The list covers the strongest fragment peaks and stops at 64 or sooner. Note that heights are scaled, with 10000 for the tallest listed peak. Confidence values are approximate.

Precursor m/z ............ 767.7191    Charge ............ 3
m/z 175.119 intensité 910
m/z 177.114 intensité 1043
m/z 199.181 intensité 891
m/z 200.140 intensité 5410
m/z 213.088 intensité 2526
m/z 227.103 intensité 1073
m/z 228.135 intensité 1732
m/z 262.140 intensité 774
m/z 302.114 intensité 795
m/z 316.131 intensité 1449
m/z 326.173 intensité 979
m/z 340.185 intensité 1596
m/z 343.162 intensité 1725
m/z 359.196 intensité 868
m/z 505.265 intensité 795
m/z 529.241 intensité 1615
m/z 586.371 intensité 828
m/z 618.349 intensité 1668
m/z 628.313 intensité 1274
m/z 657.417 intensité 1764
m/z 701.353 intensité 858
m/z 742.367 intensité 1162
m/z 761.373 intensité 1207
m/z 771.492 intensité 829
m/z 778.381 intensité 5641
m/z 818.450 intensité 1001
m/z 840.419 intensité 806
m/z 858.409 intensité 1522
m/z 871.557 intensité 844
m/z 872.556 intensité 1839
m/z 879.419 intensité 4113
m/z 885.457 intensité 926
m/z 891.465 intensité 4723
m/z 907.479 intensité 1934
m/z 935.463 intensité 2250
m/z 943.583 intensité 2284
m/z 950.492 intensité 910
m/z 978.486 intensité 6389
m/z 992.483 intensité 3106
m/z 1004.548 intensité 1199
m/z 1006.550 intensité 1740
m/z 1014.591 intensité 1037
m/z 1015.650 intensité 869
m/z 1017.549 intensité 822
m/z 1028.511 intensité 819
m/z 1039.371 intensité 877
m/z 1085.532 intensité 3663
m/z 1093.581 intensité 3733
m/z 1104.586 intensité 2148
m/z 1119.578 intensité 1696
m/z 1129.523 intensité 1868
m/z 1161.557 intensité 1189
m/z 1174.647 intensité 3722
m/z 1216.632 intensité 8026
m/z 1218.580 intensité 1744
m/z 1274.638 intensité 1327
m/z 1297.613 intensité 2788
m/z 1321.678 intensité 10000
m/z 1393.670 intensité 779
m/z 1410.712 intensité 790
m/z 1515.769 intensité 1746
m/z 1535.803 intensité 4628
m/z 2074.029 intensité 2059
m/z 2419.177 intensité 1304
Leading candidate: (+57.02)-GLDWVKEEAPDILC(+57.02)LQETK
How sure: likely
Measured neutral mass: 2300.135 Da
Interpreted peaks:
200.14	a2
228.14	b2
326.17	internal PDI
343.16	b3
359.20	y3-H2O
505.27	y4
529.24	b4
618.35	y5
628.31	b5
778.38	y6
885.46	b7
891.47	y7
1004.55	y8
1028.51	y17-H2O++
1085.53	b9
1119.58	y9
1216.63	y10
1297.61	b11
1393.67	b12-NH3
2074.03	y17

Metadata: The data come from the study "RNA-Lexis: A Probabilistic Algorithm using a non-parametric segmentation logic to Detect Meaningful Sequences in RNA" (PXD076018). Organism of origin: Homo sapiens. The proteins had been digested by trypsin. Mass spectrometer used: Orbitrap Exploris 480. Charge deconvolution was applied to those fragments whose charge was readable.